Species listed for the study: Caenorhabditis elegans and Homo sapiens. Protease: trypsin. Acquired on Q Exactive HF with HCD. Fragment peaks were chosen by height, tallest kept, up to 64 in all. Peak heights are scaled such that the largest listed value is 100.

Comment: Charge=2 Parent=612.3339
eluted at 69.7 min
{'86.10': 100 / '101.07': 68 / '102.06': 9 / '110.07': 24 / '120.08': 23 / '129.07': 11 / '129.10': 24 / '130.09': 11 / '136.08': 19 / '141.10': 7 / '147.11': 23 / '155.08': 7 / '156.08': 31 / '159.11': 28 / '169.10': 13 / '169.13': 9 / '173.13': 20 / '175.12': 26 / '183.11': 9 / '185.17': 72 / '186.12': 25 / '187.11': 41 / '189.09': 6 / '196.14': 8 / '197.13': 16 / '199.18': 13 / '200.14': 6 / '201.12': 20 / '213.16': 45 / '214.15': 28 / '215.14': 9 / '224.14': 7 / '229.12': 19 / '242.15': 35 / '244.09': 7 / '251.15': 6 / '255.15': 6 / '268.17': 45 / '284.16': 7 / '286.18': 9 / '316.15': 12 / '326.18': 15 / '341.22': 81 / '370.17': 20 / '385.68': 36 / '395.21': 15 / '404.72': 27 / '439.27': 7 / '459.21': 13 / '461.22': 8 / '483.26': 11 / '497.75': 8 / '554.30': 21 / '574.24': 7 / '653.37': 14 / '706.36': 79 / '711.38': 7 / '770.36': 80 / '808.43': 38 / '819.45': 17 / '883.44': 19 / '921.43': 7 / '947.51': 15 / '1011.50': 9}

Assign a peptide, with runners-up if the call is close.
- VIQLPVDM[Oxidation]HR: confident

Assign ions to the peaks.
175.12	y1
459.21	y3
574.24	y4
770.36	y6
385.68	y6++
883.44	y7
1011.50	y8
213.16	b2
341.22	b3
395.21	y3-CH4SO
706.36	y6-CH4SO
819.45	y7-CH4SO
947.51	y8-CH4SO
497.75	y8-NH3++
185.17	a2
86.10	immonium L/I
101.07	immonium Q
110.07	immonium H

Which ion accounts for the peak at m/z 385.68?
The peak at m/z 385.68 comes from y6++, that is, the last 6 residues (PVDMHR), charge 2+.

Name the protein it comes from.
K Homology domain-containing protein (vgln-1, Q17832, Caenorhabditis elegans), residues 931 to 940.

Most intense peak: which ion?
The ion immonium L/I gives the peak at m/z 86.10; it corresponds to the immonium ion of leucine or isoleucine.

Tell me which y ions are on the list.
y1, y3, y4, y6, y7 and y8.